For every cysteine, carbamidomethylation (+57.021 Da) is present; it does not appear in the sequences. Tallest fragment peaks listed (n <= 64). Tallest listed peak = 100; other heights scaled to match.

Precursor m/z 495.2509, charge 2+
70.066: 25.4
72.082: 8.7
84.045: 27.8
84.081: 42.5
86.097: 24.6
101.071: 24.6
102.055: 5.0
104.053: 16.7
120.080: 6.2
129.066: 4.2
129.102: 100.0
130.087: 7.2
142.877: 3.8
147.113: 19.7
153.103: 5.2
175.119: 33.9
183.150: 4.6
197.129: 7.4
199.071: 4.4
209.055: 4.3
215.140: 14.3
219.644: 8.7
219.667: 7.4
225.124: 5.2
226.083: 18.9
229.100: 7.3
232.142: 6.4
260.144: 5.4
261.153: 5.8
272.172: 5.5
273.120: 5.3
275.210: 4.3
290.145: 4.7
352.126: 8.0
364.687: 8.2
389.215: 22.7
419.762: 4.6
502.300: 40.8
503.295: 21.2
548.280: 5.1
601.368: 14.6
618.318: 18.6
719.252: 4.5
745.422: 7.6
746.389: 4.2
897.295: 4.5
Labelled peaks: 175.12 [y1 +R]; 290.15 [y2 +D]; 389.22 [y3 +V]; 502.30 [y4 +I]; 601.37 [y5 +V]; 745.42 [y7 +GS]; 273.12 [y2-NH3]; 102.06 [a1]; 72.08 [imm V]; 84.05 [imm E-H2O]; 86.10 [imm L/I]; 503.30 [y4 13C]
Top candidate: EN(deam)GSVIVDR
Certainty: 95%
Competing matches: none
Molecular formula: C40H68N12O17 | Calculated monoisotopic mass: 988.4825 Da | Precursor error: +4.8 ppm | Matched intensity: 34% | Backbone bonds with an ion: 6 of 8 | Observed mass: 988.487 Da | Residues the ladder does not order: E1-N2, G3-S4

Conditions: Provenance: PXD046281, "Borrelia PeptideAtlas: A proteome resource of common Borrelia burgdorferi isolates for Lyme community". The sample was taken from Borreliella burgdorferi. Recorded for this sample: strain: B31-5A4; method: Q Exactive.